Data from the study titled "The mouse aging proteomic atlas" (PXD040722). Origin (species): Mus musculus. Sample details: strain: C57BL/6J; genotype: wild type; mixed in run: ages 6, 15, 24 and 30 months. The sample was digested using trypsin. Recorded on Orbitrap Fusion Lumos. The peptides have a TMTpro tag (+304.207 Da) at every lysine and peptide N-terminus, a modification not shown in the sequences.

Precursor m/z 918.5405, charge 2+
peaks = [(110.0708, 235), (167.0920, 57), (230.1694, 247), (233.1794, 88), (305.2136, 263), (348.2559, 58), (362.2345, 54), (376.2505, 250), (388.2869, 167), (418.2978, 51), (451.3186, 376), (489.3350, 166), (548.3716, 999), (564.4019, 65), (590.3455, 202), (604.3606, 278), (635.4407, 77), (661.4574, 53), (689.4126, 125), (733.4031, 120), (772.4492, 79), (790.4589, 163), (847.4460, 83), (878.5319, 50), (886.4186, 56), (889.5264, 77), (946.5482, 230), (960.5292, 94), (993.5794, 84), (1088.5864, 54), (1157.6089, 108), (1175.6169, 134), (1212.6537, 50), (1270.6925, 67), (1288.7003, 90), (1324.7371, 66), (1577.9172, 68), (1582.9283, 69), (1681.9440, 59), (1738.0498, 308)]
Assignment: ALN(+0.98)EGGLQSIPK [99%]
Modified residues: deamidation on N3
Monoisotopic mass: 1835.0650 Da
Mass error: +0.8 ppm
Matched intensity: 54%
Bond coverage: 10 of 11
From protein: Electron transfer flavoprotein-ubiquinone oxidoreductase, mitochondrial (Etfdh, Q921G7)
Position in protein: 364-375
Order not shown by the fragments: none
Fragment ions: 451.3186: y1; 548.3716: y2; 661.4574: y3; 376.2505: b1; 489.3350: b2; 604.3606: b3; 733.4031: b4; 847.4460: b6; 960.5292: b7; 1088.5864: b8; 1175.6169: b9; 1288.7003: b10; 1157.6089: b9-H2O; 1270.6925: b10-H2O; 348.2559: a1; 305.2136: intact tag